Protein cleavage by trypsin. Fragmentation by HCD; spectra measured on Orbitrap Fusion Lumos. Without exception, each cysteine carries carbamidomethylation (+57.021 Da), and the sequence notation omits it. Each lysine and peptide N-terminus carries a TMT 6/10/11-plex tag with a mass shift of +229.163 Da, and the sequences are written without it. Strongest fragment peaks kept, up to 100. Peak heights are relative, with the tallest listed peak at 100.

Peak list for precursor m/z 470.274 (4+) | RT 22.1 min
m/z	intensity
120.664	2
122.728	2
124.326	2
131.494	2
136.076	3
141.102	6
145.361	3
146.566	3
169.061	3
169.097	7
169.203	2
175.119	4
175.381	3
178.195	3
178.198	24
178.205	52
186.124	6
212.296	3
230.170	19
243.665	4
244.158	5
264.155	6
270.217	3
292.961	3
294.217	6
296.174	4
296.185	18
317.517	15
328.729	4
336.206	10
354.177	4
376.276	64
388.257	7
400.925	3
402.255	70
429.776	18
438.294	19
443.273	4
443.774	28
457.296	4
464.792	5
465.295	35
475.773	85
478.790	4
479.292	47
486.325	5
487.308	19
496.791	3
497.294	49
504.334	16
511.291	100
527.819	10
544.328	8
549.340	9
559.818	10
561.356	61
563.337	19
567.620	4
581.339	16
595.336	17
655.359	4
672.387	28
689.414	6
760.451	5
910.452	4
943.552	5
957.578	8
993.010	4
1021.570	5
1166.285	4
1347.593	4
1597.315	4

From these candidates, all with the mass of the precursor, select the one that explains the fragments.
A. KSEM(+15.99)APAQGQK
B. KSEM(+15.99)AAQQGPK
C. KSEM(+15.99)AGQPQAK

A - KSEM(+15.99)APAQGQK.

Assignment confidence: very strong
Identified fragments: 141.102: int AP-CO, 169.097: int AP, 230.170: intact tag, 244.158: y(2)-NH3++, 294.217: b(1)++, 328.729: b(2)-H2O++, 354.177: int PAQG, 376.276: y(1), 402.255: b(3)++, 475.773: b(4)++, 486.325: y(2)-H2O, 487.308: y(2)-NH3, 504.334: y(2), 511.291: b(5)++, 544.328: y(3)-NH3, 559.818: b(6)++, 561.356: y(3), 595.336: b(7)++, 672.387: y(4)-NH3, 689.414: y(4), 760.451: y(5), 957.578: b(5)-CH4SO, 1021.570: b(5)